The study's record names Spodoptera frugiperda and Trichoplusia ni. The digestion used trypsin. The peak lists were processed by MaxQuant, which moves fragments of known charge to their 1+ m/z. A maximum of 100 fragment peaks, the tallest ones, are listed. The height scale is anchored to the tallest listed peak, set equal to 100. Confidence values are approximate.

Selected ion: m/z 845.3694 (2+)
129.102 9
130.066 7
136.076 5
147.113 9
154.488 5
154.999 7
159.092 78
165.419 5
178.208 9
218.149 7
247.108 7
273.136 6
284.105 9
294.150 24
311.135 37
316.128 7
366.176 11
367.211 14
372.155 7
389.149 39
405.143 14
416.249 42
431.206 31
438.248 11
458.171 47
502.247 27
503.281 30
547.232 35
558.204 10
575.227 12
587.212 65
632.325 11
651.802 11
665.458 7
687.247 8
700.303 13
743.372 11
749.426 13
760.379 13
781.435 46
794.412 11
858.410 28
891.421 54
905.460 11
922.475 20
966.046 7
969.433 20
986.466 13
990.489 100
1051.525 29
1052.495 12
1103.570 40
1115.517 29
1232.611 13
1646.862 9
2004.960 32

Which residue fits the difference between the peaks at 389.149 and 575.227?
A residue mass of 186.079, that of tryptophan (W), matches the observed gap of 186.078.

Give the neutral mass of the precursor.
M = (m/z − 1.00728) × 2 = 1688.724 Da.

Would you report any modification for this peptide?
Yes. Modification list: cyclisation to pyroglutamate on the N-terminus and oxidation on M12.

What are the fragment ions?
129.102 [y1-H2O] | 136.076 [immonium Y] | 147.113 [y1] | 159.092 [immonium W] | 247.108 [a2] | 294.150 [y2] | 367.211 [y3-CH4SO] | 372.155 [internal-QDQ] | 389.149 [b3] | 431.206 [y3] | 438.248 [y4-CH4SO] | 502.247 [y4] | 547.232 [a4] | 558.204 [b4-NH3] | 575.227 [b4] | 687.247 [b5-NH3] | 743.372 [y6] | 794.412 [y7-CH4SO] | 858.410 [y7] | 922.475 [y8-CH4SO] | 969.433 [y8-NH3] | 986.466 [y8] | 1115.517 [y9]

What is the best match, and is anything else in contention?
[Gln->pyro-Glu]-QYNWEQDQIAHM[Oxidation]K
Conf.: 0.99
Runners-up: none in contention

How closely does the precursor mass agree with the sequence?
Using the theoretical m/z of 845.3699, one obtains an error of -0.6 ppm.

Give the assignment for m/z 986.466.
m/z 986.466 is y8: the last 8 residues (QDQIAHMK), charge 1+.